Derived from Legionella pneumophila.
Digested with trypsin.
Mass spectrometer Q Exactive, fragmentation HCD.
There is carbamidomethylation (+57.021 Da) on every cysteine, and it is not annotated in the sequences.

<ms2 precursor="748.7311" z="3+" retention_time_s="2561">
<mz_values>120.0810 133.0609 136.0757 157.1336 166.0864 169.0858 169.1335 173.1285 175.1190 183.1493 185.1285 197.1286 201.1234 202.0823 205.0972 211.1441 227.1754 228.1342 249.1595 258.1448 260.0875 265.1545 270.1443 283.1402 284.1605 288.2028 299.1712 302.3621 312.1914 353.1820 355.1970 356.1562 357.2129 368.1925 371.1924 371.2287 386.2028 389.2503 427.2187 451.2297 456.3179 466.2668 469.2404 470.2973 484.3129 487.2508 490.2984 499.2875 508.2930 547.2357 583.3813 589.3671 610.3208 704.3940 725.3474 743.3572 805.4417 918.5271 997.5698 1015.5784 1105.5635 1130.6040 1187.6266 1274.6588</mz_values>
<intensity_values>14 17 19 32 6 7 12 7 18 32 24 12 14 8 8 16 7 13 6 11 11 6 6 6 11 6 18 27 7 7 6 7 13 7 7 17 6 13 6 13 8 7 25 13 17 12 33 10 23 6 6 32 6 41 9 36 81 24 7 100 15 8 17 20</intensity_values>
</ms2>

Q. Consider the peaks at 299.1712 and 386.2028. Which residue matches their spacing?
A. The difference is 87.0316, which corresponds to serine (S), residue mass 87.0320.

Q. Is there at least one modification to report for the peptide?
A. Nope.

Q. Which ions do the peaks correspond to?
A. a2 = 157.1336 | int PV-28 = 169.1335 | int SL-28 = 173.1285 | y1 = 175.1190 | int PL-28 = 183.1493 | b2 = 185.1285 | int PV = 197.1286 | int SL = 201.1234 | int NS = 202.0823 | int PL = 211.1441 | int LN = 228.1342 | int LSG = 258.1448 | int SGD = 260.0875 | int PVS = 284.1605 | y2 = 288.2028 | b3 = 299.1712 | int PLT = 312.1914 | b4-18 = 368.1925 | int PVSS = 371.1924 | b4 = 386.2028 | y3 = 389.2503 | int DPLT = 427.2187 | b5-18 = 469.2404 | b5 = 487.2508 | y4 = 490.2984 | y9-18^2+ = 499.2875 | y9^2+ = 508.2930 | y5 = 589.3671 | y6 = 704.3940 | y7 = 805.4417 | y8 = 918.5271 | y9-18 = 997.5698 | y9 = 1015.5784 | y10 = 1130.6040 | y11 = 1187.6266 | y12 = 1274.6588

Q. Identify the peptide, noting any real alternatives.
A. ALNSTPVSSLSGDPLTDVTTLR
Estimated confidence: 99%

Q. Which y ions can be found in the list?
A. y1, y2, y3, y4, y5, y6, y7, y8, y9, y10, y11 and y12.

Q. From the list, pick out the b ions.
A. b2, b3, b4 and b5.

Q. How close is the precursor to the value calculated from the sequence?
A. +3.1 ppm, based on a calculated m/z of 748.7288.